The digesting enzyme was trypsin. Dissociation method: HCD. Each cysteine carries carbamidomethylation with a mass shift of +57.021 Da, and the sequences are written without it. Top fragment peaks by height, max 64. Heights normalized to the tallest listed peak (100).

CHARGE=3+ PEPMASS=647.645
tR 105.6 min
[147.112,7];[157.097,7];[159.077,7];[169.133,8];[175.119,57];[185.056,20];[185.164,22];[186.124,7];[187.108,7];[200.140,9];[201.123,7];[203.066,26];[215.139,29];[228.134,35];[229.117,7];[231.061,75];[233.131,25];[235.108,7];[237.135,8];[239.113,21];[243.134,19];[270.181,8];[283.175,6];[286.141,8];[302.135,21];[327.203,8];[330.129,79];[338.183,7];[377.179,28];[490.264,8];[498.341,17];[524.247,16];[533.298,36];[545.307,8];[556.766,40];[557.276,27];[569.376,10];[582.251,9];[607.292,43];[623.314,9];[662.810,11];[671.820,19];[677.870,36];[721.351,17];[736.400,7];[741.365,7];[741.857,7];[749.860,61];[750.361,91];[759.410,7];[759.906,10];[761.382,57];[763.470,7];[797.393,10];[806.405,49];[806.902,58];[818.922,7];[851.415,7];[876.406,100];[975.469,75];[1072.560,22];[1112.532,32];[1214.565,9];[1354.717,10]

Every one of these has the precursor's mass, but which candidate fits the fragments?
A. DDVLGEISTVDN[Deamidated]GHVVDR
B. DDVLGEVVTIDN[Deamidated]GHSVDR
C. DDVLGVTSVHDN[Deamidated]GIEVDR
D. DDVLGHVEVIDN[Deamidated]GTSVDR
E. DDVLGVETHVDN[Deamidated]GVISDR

DDVLGVETHVDN[Deamidated]GVISDR (E). Ion types: b and y; matched: 9 for A, 7 for B, 7 for C, 6 for D and 15 for E.

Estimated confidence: 90%
Marked peaks: 175.119 (y1), 377.179 (y3), 490.264 (y4), 761.382 (y7), 876.406 (y8), 975.469 (y9), 1112.532 (y10), 556.766 (y10++), 607.292 (y11++), 671.820 (y12++), 721.351 (y13++), 749.860 (y14++), 806.405 (y15++), 231.061 (b2), 330.129 (b3), 662.810 (y12-H2O++), 797.393 (y15-H2O++), 203.066 (a2), 302.135 (a3), 157.097 (int GV), 201.123 (int IS), 229.117 (int VE), 237.135 (int HV), 239.113 (int TH), 270.181 (int VLG), 286.141 (int GVE), 338.183 (int THV), 750.361 (y14++ M+1), 806.902 (y15++ M+1)